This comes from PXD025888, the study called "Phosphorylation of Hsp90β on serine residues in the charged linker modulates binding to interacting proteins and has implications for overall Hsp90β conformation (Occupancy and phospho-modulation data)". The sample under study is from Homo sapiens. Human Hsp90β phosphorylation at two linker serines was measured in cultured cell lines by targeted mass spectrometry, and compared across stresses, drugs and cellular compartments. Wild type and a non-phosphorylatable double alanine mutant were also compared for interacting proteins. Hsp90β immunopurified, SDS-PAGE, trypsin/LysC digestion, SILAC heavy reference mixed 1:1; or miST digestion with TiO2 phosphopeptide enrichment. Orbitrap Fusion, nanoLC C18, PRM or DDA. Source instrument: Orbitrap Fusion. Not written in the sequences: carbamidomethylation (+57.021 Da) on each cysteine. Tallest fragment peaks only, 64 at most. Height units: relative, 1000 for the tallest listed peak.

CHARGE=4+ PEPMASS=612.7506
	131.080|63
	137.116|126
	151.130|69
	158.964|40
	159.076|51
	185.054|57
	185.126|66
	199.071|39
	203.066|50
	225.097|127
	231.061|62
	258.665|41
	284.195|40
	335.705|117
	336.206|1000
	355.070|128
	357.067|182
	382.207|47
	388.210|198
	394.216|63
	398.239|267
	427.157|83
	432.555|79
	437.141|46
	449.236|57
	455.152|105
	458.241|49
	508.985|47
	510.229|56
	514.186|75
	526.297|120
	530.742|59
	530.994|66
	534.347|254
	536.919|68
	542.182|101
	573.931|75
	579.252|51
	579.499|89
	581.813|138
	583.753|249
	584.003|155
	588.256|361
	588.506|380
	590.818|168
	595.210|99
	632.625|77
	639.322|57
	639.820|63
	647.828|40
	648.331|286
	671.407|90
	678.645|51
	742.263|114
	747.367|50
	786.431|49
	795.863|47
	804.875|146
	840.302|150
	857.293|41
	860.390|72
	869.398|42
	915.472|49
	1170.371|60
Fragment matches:
ion	m/z
y5^2	336.21
prec-H3PO4^4 isotope	588.51
prec-H3PO4^4	588.26
y10^2	648.33
y3	398.24
y4	534.35
y9^2	590.82
b15-H3PO4^2	840.30
y13-H3PO4^2	804.88
y9-H2O^2	581.81
internal SH	225.10
y8^2	526.30
b7	742.26
b4	455.15
b5	542.18
b6-H2O	595.21
y5	671.41
a4	427.16
y10^3	432.56
a5	514.19
y1	185.13
y10-NH3^2	639.82
internal SA-CO	131.08
y9^3	394.22
b2	231.06
b11-H3PO4	1170.37
y10-H2O^2	639.32
y7-H2O^2	449.24
internal EDEK[Label:13C(6)15N(2)]	510.23
internal SA	159.08
a2	203.07
y12-H3PO4^2	747.37
y7	915.47
y6	786.43
y7^2	458.24
b4-H2O	437.14
y14-H3PO4^2	869.40
b8	857.29
y2	284.20
Leading candidate: DDSHSAEDS[Phospho]EDEK[Label:13C(6)15N(2)]EDHK[Label:13C(6)15N(2)]NVR[Label:13C(6)15N(4)]
Confidence: 0.99
PTMs: phosphorylation on S9, a heavy SILAC label on K13, a heavy SILAC label on K17 and a heavy SILAC label on R20
Formula: C73[13C]18H141N22[15N]8O46P
Error: +0.5 ppm
Species: Homo sapiens
Order taken from the database: S3-H4, A6-E7, S9-E10